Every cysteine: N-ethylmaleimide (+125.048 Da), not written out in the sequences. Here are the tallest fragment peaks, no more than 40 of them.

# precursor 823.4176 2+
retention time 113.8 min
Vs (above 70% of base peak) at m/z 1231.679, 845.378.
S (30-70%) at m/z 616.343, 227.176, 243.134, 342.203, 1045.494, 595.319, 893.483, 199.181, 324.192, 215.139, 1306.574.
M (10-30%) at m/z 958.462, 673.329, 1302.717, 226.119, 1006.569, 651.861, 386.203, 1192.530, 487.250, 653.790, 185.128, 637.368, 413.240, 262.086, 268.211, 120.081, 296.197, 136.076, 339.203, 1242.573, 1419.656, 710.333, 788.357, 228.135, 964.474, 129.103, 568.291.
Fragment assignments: 185.128 = y1 +R[+10.0083]; 386.203 = y3 +SN; 487.250 = y4 +T; 673.329 = y5 +W; 788.357 = y6 +D; 845.378 = y7 +G; 958.462 = y8 +I; 1045.494 = y9 +S; 1192.530 = y10 +M[+15.9949]; 1306.574 = y11 +N; 653.790 = y11++; 1419.656 = y12 +I; 710.333 = y12++; 227.176 = b2 +LL; 1242.573 = y11-CH4SO; 199.181 = a2
Ranking:
1) LLINM[+15.9949]SIGDWTSNR[+10.0083] (confidence 99%)
Elemental formula: C64[13C]6H114N16[15N]4O23S | Calculated monoisotopic mass: 1644.8169 Da | Intensity explained: 40% | Bond coverage: 11 of 13 | From protein: Replication protein A 70 kDa DNA-binding subunit (RPA1, Q24492) | Residues: 497-510 | Measured neutral mass: 1644.821 Da

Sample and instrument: This one is from Drosophila melanogaster. Conditions of this sample: strain: S2R+; material: cells; silac mix: Hakai knockdown (heavy) vs lacZ control knockdown (light), forward. Digestion enzyme: trypsin. The peptide ions were fragmented by HCD; the mass spectrometer was Q Exactive Plus.